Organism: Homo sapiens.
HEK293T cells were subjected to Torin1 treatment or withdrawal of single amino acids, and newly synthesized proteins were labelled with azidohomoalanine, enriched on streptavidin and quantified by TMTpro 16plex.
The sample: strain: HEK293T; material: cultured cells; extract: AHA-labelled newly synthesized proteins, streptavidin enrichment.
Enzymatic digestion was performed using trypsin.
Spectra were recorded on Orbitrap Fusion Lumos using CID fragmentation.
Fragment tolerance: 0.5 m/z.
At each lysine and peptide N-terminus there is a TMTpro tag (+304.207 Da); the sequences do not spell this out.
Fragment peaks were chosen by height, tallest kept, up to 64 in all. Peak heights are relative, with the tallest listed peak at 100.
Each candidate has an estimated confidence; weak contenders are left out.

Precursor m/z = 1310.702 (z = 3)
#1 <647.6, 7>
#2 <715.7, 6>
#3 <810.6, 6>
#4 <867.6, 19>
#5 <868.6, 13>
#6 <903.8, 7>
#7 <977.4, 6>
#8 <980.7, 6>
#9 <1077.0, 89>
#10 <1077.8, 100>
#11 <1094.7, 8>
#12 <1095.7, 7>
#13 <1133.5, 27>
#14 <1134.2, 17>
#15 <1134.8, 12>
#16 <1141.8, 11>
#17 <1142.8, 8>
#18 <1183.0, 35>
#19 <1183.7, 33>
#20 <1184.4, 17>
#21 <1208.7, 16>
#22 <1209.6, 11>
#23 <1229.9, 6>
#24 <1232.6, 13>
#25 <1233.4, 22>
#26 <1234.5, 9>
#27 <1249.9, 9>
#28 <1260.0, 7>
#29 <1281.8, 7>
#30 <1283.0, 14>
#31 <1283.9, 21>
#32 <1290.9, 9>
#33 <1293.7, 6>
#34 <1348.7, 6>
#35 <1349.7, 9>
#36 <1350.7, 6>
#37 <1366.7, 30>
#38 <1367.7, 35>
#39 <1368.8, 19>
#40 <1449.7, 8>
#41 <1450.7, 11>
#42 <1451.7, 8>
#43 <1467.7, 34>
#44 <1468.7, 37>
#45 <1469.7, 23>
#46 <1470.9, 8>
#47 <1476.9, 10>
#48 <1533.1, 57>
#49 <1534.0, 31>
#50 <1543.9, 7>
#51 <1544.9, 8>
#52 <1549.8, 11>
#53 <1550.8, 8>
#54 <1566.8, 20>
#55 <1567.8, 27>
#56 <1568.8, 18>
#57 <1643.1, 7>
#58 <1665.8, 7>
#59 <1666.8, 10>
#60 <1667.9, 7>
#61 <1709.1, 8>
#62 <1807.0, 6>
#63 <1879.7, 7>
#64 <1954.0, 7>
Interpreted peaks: {"b18²⁺": 1077.0, "y13+i": 1468.7, "b20²⁺": 1183.0, "y13": 1467.7, "y12": 1366.7, "b19²⁺": 1133.5, "y14": 1566.8, "y7": 867.6, "y10": 1208.7, "b22²⁺": 1283.0, "y7+i": 868.6, "b21²⁺": 1232.6, "y10+i": 1209.6, "y14-NH3": 1549.8, "b9": 1141.8, "y13-NH3": 1450.7, "y12-NH3": 1349.7, "b9+i": 1142.8, "y14-NH3+i": 1550.8, "y13-H2O": 1449.7, "y9": 1094.7, "b13": 1543.9, "y5": 647.6, "b11-H2O": 1281.8, "y15": 1665.8, "y6": 810.6, "y12-NH3+i": 1350.7, "y12-H2O": 1348.7}
Plausible peptides:
- SPLLQGGALSAMLDFFQALVVTGTNNLGYMDLLR: 90%
Monoisotopic mass: 3929.0756 Da | Explained intensity: 45% | Bond coverage: 12 of 33 | Organism: Homo sapiens | Measured neutral mass: 3929.084 Da | Order not fixed by the main ion series: S1-L9, S10-L13, D14-A18, G23-T24, N26-L27, M30-R34